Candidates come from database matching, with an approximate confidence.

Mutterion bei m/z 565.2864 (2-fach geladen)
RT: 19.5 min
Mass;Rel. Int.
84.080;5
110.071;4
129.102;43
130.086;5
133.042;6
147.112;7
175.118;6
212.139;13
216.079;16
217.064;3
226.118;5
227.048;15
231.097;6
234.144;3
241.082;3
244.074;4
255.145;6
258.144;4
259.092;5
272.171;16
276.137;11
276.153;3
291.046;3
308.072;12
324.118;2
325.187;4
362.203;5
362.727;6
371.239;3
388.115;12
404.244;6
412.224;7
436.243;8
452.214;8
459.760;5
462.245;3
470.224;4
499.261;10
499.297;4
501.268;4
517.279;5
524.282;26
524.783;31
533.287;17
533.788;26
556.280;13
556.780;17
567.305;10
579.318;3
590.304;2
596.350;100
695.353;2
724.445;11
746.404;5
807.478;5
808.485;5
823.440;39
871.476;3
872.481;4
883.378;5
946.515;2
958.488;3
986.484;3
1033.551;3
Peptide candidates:
1. EEM[Oxidation]KPQVPR, probability 99%
Mods: oxidation on M3
Chemical formula: C47H80N14O16S
Monoisotopic mass: 1128.5597 Da
Error: -1.3 ppm
Matched intensity: 42%
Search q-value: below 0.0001
Species: Prevotella intermedia
Precursor neutral mass: 1128.558 Da
Residues whose order the peaks leave open: none
Labelled peaks:
84.080  imm(K-NH3)
175.118  y1
231.097  a2
241.082  b2-H2O
255.145  y2-NH3
259.092  b2
272.171  y2
325.187  int. PQV
362.727  y6 2+
371.239  y3
388.115  b3-H2O
404.244  y7-CH4SO 2+
436.243  y7 2+
470.224  b4-CH4SO
499.297  y4
533.287  prec-CH4SO 2+
556.280  prec-H2O 2+
556.780  prec-H2O 2+ isotope
579.318  y5-NH3
596.350  y5
724.445  y6
807.478  y7-CH4SO
808.485  y7-CH4SO isotope
871.476  y7

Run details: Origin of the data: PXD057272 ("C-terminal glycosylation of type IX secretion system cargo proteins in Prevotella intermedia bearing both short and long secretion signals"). Sample source (organism): Prevotella intermedia ATCC 25611 = DSM 20706. The sample: strain: ATCC 25611; medium: brain-heart infusion and tryptic soy broth with hemin, vitamin K and cysteine; time: 24 h growth. Peptides were produced with trypsin as the protease. The mass spectrometer used for acquisition was Orbitrap Fusion Lumos.